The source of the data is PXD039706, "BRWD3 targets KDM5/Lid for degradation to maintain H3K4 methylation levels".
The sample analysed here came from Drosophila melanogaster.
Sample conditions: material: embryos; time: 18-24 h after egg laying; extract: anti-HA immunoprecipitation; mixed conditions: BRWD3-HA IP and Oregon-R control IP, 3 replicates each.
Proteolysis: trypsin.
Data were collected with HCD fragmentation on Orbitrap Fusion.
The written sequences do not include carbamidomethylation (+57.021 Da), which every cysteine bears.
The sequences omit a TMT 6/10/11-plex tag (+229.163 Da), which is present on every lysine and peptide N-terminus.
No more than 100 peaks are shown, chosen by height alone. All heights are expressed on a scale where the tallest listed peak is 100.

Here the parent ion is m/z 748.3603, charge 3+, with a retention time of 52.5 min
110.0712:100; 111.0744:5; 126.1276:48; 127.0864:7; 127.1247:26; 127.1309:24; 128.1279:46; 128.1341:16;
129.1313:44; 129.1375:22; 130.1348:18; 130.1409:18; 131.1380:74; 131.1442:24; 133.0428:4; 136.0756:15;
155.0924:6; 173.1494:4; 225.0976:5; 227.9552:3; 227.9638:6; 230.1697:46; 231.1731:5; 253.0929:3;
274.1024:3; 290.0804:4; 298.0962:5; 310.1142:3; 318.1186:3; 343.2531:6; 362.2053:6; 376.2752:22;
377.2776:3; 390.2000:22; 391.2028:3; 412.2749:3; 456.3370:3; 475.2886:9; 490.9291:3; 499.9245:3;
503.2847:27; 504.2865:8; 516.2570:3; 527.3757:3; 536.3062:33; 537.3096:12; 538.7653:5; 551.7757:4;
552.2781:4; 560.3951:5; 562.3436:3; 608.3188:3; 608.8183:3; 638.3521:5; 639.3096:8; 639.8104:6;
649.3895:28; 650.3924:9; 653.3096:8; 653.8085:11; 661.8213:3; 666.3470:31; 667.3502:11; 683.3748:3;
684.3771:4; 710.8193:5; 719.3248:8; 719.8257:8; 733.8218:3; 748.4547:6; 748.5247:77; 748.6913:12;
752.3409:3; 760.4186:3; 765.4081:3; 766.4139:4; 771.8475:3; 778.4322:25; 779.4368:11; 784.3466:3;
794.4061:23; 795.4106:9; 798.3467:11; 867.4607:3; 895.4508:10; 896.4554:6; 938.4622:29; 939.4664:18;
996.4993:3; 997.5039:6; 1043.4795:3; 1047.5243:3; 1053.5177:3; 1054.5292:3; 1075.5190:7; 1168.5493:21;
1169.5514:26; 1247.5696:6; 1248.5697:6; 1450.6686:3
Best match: CLYQTTGDHCELCK
P(correct): 99%
Alternatives: none
Mods: only the fixed ones
Elemental formula: C88[13C]8H153N23[15N]2O30S3
Theoretical neutral mass: 2242.0586 Da
Share of listed intensity explained: 80%
Bond coverage: 13 of 13
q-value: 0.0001
Taxon: Drosophila melanogaster
Residues whose order the peaks leave open: none
Peak identities: 110.0712 [imm(H)], 111.0744 [imm(H) isotope], 126.1276 [reporter ion], 127.1247 [reporter ion], 127.1309 [reporter ion], 128.1279 [reporter ion], 128.1341 [reporter ion], 129.1313 [reporter ion], 129.1375 [reporter ion], 130.1348 [reporter ion], 130.1409 [reporter ion], 131.1380 [reporter ion], 131.1442 [reporter ion], 133.0428 [imm(C(cam))], 136.0756 [imm(Y)], 225.0976 [int. DH-CO], 230.1697 [whole tag], 231.1731 [whole tag isotope], 253.0929 [int. DH], 274.1024 [int. TGD], 290.0804 [int. CE], 298.0962 [int. HC], 310.1142 [int. GDH], 362.2053 [a1], 376.2752 [y1], 377.2776 [y1 isotope], 390.2000 [b1], 391.2028 [b1 isotope], 475.2886 [a2], 503.2847 [b2], 504.2865 [b2 isotope], 536.3062 [y2], 537.3096 [y2 isotope], 638.3521 [a3], 649.3895 [y3], 650.3924 [y3 isotope], 653.3096 [b9++], 653.8085 [b9++ isotope], 666.3470 [b3], 667.3502 [b3 isotope], 760.4186 [y4-H2O], 766.4139 [a4], 778.4322 [y4], 779.4368 [y4 isotope], 794.4061 [b4], 795.4106 [b4 isotope], 867.4607 [a5], 895.4508 [b5], 896.4554 [b5 isotope], 938.4622 [y5], 939.4664 [y5 isotope], 996.4993 [b6], 1053.5177 [b7], 1054.5292 [b7 isotope], 1075.5190 [y6], 1168.5493 [b8], 1169.5514 [b8 isotope], 1247.5696 [y8], 1248.5697 [y8 isotope]